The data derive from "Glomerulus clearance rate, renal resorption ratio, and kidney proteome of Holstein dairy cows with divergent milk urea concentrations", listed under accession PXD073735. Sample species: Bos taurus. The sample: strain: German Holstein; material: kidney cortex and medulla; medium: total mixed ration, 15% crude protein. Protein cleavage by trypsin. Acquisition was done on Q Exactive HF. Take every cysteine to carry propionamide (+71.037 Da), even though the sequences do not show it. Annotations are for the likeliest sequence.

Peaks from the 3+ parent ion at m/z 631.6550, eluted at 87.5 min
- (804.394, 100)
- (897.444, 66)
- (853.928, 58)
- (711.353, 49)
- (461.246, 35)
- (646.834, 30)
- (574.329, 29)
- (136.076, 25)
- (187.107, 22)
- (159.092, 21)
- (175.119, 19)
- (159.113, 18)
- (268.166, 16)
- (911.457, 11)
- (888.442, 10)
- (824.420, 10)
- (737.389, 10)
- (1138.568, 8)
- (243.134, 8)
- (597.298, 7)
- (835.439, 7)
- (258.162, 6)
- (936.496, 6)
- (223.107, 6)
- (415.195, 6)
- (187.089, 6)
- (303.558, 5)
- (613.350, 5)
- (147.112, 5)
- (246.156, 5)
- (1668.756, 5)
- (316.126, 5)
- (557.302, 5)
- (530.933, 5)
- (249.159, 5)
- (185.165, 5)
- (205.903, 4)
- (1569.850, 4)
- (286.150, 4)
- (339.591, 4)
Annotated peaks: no ion series assigned
Candidate: none found